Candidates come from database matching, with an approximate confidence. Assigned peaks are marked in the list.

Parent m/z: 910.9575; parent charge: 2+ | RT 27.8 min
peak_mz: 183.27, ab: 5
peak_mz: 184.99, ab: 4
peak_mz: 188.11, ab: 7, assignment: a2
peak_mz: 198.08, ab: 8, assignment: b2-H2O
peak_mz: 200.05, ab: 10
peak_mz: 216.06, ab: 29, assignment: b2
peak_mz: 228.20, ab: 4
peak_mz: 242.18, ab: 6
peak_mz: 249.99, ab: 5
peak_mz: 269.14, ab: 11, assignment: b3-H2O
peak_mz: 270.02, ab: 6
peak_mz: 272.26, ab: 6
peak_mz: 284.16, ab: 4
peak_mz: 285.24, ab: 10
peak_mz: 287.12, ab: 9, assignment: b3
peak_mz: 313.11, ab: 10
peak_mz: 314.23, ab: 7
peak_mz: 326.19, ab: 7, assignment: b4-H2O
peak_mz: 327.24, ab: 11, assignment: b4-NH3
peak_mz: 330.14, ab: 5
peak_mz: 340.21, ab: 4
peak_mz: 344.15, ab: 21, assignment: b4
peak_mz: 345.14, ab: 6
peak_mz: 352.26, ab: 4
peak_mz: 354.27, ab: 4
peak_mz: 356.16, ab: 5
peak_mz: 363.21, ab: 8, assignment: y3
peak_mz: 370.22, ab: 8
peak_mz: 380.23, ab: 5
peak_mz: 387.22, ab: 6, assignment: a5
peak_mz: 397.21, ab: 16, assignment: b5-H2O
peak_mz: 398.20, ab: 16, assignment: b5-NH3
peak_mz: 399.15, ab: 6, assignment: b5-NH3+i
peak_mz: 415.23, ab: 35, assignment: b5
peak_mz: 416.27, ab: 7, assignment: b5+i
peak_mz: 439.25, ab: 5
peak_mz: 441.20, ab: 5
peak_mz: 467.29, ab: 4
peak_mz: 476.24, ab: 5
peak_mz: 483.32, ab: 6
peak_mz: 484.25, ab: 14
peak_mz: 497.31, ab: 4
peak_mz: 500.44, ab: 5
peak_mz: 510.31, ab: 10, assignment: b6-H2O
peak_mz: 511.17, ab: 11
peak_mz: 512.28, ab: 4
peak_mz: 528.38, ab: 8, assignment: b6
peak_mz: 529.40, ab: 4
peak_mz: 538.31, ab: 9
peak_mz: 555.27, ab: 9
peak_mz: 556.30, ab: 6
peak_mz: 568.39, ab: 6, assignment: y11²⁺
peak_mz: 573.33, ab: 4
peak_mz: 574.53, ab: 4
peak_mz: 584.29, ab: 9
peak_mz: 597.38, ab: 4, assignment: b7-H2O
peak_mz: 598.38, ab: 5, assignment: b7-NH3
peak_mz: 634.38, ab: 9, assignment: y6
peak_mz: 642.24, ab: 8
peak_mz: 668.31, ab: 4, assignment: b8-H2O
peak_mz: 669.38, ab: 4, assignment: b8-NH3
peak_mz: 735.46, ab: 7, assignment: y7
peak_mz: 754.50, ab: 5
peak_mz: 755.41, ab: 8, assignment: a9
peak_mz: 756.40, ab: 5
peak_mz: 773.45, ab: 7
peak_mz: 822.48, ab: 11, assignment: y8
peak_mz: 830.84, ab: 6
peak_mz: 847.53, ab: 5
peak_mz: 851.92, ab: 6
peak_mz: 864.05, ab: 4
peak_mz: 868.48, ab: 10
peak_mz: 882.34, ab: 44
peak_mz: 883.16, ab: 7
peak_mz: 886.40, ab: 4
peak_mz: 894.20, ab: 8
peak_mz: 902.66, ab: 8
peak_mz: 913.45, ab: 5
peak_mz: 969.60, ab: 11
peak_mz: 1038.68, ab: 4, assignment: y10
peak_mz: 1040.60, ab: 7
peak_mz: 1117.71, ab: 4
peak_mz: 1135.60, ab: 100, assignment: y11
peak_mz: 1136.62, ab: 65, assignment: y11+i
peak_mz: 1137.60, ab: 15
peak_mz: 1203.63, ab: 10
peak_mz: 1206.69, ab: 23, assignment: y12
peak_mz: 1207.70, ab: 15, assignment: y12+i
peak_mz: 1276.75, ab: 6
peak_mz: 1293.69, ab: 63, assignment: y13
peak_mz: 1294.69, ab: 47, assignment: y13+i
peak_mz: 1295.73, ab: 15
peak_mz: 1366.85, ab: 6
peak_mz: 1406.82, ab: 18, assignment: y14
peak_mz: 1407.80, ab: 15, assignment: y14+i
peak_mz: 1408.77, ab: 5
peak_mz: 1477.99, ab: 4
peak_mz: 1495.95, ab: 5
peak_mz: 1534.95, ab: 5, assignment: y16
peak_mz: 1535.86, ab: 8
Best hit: NTAGAISAPSESTGTIICK
How sure: 99%
Mods: none
Chemical formula: C75H129N21O29S
Calculated mass: 1819.8986 Da
Matched intensity: 58%
Bonds covered: 12 of 18
Protein match: Titin (Ttn, A2ASS6)
Species: Mus musculus
Neutral mass: 1819.900 Da

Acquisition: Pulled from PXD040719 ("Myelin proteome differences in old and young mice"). The sample was sourced from Mus musculus. The sample was digested using trypsin. How were the spectra acquired? On Orbitrap Fusion Lumos, using HCD. Fragment tolerance: 0.5 m/z.